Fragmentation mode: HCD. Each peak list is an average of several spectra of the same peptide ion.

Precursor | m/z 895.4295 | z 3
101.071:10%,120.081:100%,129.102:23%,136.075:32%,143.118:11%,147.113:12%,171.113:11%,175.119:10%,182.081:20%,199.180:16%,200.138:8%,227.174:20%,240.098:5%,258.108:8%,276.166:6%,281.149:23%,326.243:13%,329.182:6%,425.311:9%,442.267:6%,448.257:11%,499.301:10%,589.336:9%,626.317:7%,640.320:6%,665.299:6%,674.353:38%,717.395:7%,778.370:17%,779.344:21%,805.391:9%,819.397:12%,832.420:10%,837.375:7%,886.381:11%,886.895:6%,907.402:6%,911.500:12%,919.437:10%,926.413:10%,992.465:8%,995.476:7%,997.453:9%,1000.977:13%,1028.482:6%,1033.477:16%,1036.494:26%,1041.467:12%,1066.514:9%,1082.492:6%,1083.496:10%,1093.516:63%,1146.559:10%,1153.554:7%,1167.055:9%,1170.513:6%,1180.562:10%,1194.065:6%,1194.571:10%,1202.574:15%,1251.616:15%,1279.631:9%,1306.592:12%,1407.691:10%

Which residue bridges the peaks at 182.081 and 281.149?
Gap: 99.068 | Match: valine (V) | Residue mass: 99.068

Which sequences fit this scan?
AKELFGADYANVQPHSGSQANFAVY [99%]

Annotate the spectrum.
ion	m/z
Imm-Q	101.071
Imm-F	120.081
Imm-Y	136.075
AV-CO internal	143.118
AV internal	171.113
y1+	182.081
b2+	200.138
y2+	281.149
b3+	329.182
b4+	442.267
b5+	589.336
b12++	640.320
b7+	717.395
b8+	832.420
b19-NH3++	992.465
b9+	995.476
b19++	1000.977
b20++	1036.494
b10+	1066.514
b21++	1093.516
b22++	1167.055
b11+	1180.562
b23-NH3++	1194.065
b23-NH3++ isotope	1194.571
b23++	1202.574
b12+	1279.631
b13+	1407.691

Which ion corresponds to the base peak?
The signal at m/z 120.081 is annotated Imm-F: the immonium ion of phenylalanine.

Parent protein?
Serine hydroxymethyltransferase (glyA, P0A825), residues 82 to 106.

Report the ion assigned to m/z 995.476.
The ion b9+ gives the peak at m/z 995.476; it corresponds to the first 9 residues (AKELFGADY), charge 1+.